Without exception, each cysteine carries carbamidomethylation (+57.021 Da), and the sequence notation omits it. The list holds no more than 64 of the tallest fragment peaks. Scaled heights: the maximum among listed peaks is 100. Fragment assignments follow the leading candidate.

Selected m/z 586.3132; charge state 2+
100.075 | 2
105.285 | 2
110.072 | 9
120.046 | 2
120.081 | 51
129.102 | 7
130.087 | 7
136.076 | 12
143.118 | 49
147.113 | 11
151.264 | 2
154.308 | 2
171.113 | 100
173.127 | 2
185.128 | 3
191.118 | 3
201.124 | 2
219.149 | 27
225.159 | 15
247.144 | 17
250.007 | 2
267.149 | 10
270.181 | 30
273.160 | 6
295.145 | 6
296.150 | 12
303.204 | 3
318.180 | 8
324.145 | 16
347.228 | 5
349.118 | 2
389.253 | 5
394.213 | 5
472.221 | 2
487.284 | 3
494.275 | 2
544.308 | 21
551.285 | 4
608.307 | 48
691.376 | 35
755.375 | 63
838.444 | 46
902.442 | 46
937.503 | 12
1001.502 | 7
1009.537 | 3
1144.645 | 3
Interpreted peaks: 147.11 (y(1) +K) | 347.23 (y(3) +SI) | 551.29 (y(5) +GM[Oxidation]) | 608.31 (y(6) +G) | 755.38 (y(7) +F) | 902.44 (y(8) +F) | 1001.50 (y(9) +V) | 171.11 (b(2) +VA) | 270.18 (b(3) +V) | 129.10 (y(1)-H2O) | 130.09 (y(1)-NH3) | 487.28 (y(5)-CH4SO) | 544.31 (y(6)-CH4SO) | 691.38 (y(7)-CH4SO) | 838.44 (y(8)-CH4SO) | 143.12 (a(2)) | 173.13 (int(SI-CO)) | 201.12 (int(SI)) | 219.15 (int(VF-CO)) | 247.14 (int(VF)) | 267.15 (int(FF-CO)) | 295.15 (int(FF)) | 318.18 (int(AVF)) | 349.12 (int(GGM[Oxidation]S)) | 394.21 (int(VFF)) | 120.08 (imm. F)
Candidate peptides:
#1 VAVFFGGM[Oxidation]SIK - confident, 99%
Precursor mass error: +1.0 ppm
Share of listed intensity explained: 84%
From protein: RNA helicase (ddx39ab, Q803W0)
Protein positions: 144-154
Protein's organism: Danio rerio
Residues whose order the peaks leave open: V1-A2, G7-M8, S9-I10

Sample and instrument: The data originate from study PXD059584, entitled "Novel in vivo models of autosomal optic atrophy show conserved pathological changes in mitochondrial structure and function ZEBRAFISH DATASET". Source organism: Danio rerio. Sample details: material: larval heads. Proteins were cut into peptides with trypsin. Data acquired on Q Exactive. Fragment peaks have been charge-reduced to 1+ wherever their charge could be determined.